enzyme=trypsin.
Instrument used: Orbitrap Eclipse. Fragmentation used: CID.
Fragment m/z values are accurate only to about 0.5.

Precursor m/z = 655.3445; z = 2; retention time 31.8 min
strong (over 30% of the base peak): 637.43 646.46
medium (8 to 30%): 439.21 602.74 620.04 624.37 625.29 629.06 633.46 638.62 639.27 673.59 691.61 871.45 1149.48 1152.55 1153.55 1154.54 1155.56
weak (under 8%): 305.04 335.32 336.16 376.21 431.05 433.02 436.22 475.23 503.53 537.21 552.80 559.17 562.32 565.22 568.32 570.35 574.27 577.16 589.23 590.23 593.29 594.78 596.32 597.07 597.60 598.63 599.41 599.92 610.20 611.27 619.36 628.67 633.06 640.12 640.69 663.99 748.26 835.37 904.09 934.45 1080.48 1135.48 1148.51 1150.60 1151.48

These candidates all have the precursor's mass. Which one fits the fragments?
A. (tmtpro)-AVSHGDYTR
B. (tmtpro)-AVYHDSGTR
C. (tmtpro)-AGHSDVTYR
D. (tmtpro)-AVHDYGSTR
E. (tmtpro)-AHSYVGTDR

A, i.e. (tmtpro)-AVSHGDYTR. Matched b and y ions by option: 12 for A, 8 for B, 9 for C, 6 for D and 5 for E.

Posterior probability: 99%
Interpreted peaks: 376.21 (b1) | 439.21 (y3) | 475.23 (b2) | 537.21 (y4-NH3) | 562.32 (b3) | 593.29 (y5-H2O) | 611.27 (y5) | 646.46 (prec-H2O 2+) | 748.26 (y6) | 835.37 (y7) | 871.45 (b6) | 934.45 (y8) | 1135.48 (b8)